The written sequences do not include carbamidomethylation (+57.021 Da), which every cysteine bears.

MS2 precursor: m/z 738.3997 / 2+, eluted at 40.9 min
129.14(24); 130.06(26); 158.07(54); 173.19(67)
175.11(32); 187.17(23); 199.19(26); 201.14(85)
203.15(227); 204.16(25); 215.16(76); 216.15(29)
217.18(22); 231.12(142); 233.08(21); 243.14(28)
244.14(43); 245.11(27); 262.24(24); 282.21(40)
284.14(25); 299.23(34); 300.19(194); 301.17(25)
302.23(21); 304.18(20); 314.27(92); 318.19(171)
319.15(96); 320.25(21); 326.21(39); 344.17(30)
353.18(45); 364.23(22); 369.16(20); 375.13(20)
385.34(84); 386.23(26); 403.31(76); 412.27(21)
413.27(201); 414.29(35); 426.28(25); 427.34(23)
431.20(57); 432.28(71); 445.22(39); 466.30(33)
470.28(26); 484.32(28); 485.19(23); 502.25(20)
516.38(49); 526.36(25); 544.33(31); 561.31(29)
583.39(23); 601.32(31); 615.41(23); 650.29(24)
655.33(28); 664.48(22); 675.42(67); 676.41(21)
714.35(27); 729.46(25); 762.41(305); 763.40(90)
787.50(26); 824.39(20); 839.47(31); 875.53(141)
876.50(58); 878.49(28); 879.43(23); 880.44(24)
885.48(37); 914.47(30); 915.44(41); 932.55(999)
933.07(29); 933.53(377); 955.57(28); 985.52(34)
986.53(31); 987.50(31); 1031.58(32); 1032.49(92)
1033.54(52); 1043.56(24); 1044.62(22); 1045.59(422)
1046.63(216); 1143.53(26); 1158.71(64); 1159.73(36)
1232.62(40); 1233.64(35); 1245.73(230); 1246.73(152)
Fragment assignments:
175.11,y1 +R
262.24,y2 +S
432.28,y4 +IG
561.31,y5 +E
675.42,y6 +N
762.41,y7 +S
875.53,y8 +L
932.55,y9 +G
1045.59,y10 +L
1158.71,y11 +L
1245.73,y12 +S
231.12,b2 +MV
318.19,b3 +S
431.20,b4 +L
601.32,b6 +LG
1044.62,b10
244.14,y2-H2O
914.47,y9-H2O
300.19,b3-H2O
413.27,b4-H2O
526.36,b5-H2O
583.39,b6-H2O
203.15,a2
403.31,a4
516.38,a5
676.41,y6 iso1
763.40,y7 iso1
876.50,y8 iso1
1046.63,y10 iso1
1159.73,y11 iso1
1246.73,y12 iso1
First choice: MVSLLGLSNEIGSR (99%)
PTMs: none
Chemical formula: C62H110N18O21S
Error: +2.4 ppm
Explained intensity: 61%
Bonds covered: 11 of 13
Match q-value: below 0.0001
Protein: NurA domain-containing protein (Nmar_1242, A9A1F9)
Position in protein: 261-274
Observed mass: 1474.785 Da
Stretches of unproven order: M1-V2, I11-G12

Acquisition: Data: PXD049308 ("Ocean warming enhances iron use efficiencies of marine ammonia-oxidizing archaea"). Species: Nitrosopumilus maritimus SCM1. Recorded for this sample: strain: SCM1; material: whole cells; medium: trace metal clean medium with 1 mM ammonia. Enzyme: trypsin. Recorded on Orbitrap Fusion. Fragment tolerance: 0.5 m/z.